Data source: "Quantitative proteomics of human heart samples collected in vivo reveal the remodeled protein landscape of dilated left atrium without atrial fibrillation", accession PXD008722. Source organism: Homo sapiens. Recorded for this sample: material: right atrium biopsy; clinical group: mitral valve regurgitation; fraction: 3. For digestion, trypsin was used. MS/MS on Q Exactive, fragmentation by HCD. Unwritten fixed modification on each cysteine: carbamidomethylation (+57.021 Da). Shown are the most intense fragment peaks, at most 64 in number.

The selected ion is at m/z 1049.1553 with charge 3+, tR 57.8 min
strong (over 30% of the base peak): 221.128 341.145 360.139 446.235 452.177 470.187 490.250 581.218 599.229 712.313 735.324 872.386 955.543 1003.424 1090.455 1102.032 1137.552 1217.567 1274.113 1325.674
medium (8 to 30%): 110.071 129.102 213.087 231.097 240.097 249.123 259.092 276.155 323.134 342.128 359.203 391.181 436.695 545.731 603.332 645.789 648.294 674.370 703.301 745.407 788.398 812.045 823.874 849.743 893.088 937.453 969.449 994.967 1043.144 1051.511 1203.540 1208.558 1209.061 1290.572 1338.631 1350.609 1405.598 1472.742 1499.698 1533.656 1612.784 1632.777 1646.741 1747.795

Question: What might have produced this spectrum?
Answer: [-17.0265]-QQTEELCATIDKVLQDSLSMHSSDSPSR - confident

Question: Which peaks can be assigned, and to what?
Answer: 110.071 = immonium H; 213.087 = internal TE-H2O; 231.097 = internal TE; 240.097 = b2; 259.092 = internal EE; 323.134 = b3-H2O; 341.145 = b3; 342.128 = internal TEE-H2O; 359.203 = y3; 360.139 = internal TEE; 436.695 = y8^2+; 446.235 = y4; 452.177 = b4-H2O; 470.187 = b4; 545.731 = y10^2+; 581.218 = b5-H2O; 599.229 = b5; 645.789 = y12^2+; 648.294 = y6; 703.301 = y13^2+; 712.313 = b6; 735.324 = y7; 823.874 = y15^2+; 872.386 = y8; 937.453 = y17^2+; 969.449 = y26^3+; 994.967 = y18^2+; 1003.424 = y9; 1043.144 = parent-H2O^3+; 1051.511 = y19^2+; 1090.455 = y10; 1102.032 = y20^2+; 1203.540 = y11; 1208.558 = y22-H2O^2+; 1209.061 = y22-NH3^2+; 1217.567 = y22^2+; 1274.113 = y23^2+; 1290.572 = y12; 1338.631 = y24^2+; 1350.609 = b24^2+; 1405.598 = y13; 1499.698 = b13; 1533.656 = y14; 1612.784 = b14; 1646.741 = y15